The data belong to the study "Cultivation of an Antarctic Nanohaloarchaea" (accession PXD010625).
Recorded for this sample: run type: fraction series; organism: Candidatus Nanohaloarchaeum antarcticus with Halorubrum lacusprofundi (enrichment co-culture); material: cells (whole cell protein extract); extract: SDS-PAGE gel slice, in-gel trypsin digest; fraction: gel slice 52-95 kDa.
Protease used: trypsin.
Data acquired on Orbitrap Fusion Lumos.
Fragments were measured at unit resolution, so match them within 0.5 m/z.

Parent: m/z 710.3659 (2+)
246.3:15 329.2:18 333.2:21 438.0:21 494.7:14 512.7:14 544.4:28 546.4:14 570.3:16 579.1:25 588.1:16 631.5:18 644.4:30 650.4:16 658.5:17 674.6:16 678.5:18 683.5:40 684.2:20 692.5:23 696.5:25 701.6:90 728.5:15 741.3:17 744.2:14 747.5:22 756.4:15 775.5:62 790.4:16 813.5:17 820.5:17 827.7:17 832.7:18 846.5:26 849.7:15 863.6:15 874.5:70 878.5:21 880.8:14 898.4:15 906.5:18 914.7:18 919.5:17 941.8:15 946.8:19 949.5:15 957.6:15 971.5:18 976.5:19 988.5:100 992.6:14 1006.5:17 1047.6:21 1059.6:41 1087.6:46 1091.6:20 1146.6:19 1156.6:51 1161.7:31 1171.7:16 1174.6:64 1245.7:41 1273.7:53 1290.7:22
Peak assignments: 246.3 -> y2 +VK | 333.2 -> y3 +S | 546.4 -> y5 +NV | 992.6 -> y9 | 1091.6 -> y10 +V | 329.2 -> b3 +RGD | 644.4 -> b6 +VSE | 775.5 -> b7 +M | 874.5 -> b8 +V | 988.5 -> b9 +N | 1087.6 -> b10 +V | 1174.6 -> b11 +S | 1273.7 -> b12 +V | 971.5 -> b9-NH3 | 1156.6 -> b11-H2O | 846.5 -> a8 | 1146.6 -> a11 | 701.6 -> parent-H2O 2+
Proposed peptide: RGDVSEMVNVSVK (high)
Theoretical neutral mass: 1418.7188 Da | Precursor error: -1.1 ppm | Intensity explained: 45% | Bond coverage: 9 of 12 | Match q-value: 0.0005 | Measured neutral mass: 1418.717 Da